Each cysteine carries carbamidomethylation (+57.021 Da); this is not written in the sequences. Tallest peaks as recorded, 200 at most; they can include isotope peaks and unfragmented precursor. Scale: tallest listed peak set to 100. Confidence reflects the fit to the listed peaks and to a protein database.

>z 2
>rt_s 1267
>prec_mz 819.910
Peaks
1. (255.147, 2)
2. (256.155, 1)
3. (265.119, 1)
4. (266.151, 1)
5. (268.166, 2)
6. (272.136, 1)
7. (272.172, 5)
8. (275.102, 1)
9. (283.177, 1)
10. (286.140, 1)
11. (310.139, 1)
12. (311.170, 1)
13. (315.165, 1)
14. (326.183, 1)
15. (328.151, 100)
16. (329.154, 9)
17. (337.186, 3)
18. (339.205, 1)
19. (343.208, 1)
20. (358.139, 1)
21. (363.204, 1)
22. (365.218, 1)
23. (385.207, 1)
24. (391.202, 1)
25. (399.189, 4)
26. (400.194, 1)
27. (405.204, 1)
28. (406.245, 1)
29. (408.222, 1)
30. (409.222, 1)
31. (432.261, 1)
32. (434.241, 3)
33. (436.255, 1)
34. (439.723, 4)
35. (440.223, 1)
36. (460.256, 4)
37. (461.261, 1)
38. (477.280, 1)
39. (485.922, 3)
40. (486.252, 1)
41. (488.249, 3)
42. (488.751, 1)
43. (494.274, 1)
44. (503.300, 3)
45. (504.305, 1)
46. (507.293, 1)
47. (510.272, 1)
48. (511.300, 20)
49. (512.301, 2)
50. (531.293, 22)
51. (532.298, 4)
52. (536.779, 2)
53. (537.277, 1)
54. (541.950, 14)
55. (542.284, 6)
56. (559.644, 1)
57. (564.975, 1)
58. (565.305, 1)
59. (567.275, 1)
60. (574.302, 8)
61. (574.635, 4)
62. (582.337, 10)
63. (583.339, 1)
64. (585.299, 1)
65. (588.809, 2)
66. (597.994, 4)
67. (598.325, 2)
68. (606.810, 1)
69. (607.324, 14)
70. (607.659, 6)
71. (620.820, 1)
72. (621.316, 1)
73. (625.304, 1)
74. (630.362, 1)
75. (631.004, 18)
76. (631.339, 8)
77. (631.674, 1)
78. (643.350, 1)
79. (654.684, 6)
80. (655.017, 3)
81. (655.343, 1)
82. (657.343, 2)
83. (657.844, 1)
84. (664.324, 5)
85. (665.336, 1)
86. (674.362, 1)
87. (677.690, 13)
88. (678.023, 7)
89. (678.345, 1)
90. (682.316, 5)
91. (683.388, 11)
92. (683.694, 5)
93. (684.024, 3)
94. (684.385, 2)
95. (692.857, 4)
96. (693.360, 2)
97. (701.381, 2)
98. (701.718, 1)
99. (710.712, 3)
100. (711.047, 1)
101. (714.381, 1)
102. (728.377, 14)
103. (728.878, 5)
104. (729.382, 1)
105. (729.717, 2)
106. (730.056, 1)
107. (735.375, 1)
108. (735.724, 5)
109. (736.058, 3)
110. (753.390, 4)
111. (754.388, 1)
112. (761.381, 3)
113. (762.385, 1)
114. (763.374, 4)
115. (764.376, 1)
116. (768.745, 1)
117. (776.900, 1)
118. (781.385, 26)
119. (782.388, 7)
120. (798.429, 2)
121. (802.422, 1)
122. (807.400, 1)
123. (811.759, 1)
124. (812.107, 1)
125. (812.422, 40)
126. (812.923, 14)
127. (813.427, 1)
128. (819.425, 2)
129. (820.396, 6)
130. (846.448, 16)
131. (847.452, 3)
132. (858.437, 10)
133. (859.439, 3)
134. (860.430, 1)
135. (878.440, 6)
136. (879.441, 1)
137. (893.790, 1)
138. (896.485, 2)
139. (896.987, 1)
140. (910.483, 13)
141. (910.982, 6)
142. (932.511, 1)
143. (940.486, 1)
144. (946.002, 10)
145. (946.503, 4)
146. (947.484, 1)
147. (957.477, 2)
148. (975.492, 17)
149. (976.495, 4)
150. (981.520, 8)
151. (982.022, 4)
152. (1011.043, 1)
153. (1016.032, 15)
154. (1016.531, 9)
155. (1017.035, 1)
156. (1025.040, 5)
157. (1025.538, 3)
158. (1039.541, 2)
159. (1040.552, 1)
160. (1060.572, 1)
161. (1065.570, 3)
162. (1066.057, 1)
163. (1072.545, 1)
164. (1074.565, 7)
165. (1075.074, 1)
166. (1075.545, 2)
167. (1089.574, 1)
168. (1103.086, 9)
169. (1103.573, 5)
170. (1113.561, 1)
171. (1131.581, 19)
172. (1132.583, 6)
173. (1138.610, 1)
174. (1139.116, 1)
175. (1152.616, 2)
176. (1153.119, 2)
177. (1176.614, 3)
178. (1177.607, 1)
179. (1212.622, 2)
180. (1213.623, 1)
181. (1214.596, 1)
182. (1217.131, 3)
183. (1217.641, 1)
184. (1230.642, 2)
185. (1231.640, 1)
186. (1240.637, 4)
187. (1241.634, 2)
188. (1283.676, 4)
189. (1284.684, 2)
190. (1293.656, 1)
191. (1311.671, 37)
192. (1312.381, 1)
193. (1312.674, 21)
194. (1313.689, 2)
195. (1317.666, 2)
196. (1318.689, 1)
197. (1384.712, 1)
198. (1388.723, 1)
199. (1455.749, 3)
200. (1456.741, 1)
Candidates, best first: {"HASLTGDVPPPPAAPPD": "near certain"}
Modified residues: none | Elemental formula: C73H111N19O24 | Calculated mass: 1637.8049 Da | Intensity explained: 40% | Bond coverage: 10 of 16 | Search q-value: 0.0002 | Taxon: Myxococcus xanthus | Specificity: one end was not made by the enzyme
Identified fragments: y3+ 328.151; b14+ 1311.671; b8+ 781.385; internal-PPPPAA 531.293; b14+ iso1 1312.674; b10+ 975.492; y9+ 858.437; y3+ iso1 329.154; b8+ iso1 782.388; b9+ 878.440; b7+ 682.316; y7+ 664.324; b8-H2O+ 763.374; internal-PPPPAA iso1 532.298; a14+ 1283.676; internal-PPPPA 460.256; b10+ iso1 976.495; y4+ 399.189; b9++ 439.723; b16++ 753.390; b13+ 1240.637; internal-PPAA 337.186; b10++ 488.249; y9+ iso1 859.439; internal-PPPAA 434.241; y8+ 761.381; a14+ iso1 1284.684; b11++ 536.779; b13+ iso1 1241.634; b14+ iso2 1313.689; b10-H2O+ 957.477; b14-H2O+ 1293.656; b11+ 1072.545; y6+ 567.275; b9+ iso1 879.441; b10++ iso1 488.751; b9-H2O+ 860.430; internal-PPPA 363.204; internal-PPA 266.151; b9++ iso1 440.223; b8-H2O+ iso1 764.376; b13++ 620.820; b12++ 585.299; b11++ iso1 537.277; y8+ iso1 762.385; b5+ 510.272; y3-H2O+ 310.139; internal-PPPPA iso1 461.261; y4+ iso1 400.194

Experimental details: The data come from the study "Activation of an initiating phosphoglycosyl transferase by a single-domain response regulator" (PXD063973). This one is from Myxococcus xanthus DK 1622. The sample: strain: DK1622 background; material: cells. Proteins were cut into peptides with trypsin. Mass spectrometer Orbitrap Exploris 480, fragmentation HCD.